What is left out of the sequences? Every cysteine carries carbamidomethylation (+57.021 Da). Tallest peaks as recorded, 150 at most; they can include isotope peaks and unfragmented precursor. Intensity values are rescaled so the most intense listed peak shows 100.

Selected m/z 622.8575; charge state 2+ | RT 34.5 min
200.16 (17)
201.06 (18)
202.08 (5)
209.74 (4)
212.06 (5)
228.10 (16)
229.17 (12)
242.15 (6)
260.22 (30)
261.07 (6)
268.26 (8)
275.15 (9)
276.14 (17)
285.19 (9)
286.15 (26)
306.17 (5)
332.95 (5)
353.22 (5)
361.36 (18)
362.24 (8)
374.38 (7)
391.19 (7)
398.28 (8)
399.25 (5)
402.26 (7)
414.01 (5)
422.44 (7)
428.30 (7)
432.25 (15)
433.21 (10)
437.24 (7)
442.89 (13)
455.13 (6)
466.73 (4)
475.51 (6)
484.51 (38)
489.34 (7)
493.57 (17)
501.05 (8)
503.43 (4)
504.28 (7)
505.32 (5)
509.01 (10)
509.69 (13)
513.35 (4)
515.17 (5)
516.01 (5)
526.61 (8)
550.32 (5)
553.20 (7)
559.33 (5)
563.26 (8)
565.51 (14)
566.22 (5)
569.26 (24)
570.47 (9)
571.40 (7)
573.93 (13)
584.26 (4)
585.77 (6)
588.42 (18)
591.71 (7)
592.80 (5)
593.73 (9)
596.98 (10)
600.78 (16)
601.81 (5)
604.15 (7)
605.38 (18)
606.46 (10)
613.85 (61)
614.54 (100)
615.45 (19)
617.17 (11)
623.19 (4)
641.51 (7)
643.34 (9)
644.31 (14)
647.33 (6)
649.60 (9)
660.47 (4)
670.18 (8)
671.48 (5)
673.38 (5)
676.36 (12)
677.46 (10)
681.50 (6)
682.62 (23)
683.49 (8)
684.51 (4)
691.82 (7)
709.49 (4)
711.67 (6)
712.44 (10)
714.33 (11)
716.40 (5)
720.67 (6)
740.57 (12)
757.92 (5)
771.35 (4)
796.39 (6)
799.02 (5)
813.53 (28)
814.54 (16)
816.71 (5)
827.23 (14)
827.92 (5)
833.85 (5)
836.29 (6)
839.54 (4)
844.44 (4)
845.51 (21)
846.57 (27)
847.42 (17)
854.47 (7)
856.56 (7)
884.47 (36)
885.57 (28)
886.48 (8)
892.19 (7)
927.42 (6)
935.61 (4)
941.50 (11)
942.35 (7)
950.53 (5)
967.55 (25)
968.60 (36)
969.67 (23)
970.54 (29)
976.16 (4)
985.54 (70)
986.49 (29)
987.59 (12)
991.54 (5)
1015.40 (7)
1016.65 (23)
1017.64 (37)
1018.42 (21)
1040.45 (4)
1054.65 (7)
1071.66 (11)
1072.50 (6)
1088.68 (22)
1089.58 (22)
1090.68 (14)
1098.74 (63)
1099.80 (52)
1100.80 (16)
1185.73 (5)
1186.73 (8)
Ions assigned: 985.54 [b(9)]; 1098.74 [b(10)]; 613.85 [parent-H2O^2]; 1099.80 [b(10)+i]; 884.47 [b(8)]; 260.22 [y(2)]; 986.49 [b(9)+i]; 813.53 [b(7)]; 967.55 [b(9)-H2O]; 569.26 [b(5)]; 1088.68 [y(10)]; 361.36 [y(3)]; 814.54 [b(7)+i]; 432.25 [y(4)]; 676.36 [y(6)]; 1071.66 [y(10)-NH3]; 856.56 [a(8)]; 1072.50 [y(10)-NH3+i]; 991.54 [y(9)]; 353.22 [b(3)]
Putative peptide: RPVSEIMATLK
Estimated probability: 99%
Calculated mass: 1243.6958 Da
Intensity explained: 28%
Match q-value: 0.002
Protein match: Integral membrane protein (H641_05006, U1GFD7)
Protein positions: 5-15
Observed mass: 1243.700 Da
Order taken from the database: S4-E5, I6-M7

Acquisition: Biological source: Cutibacterium granulosum DSM 20700. Enzymatic digestion was performed using trypsin. MS2 spectra: CID, acquired on Orbitrap Fusion Lumos. The fragment scans are low resolution (about ±0.5 m/z).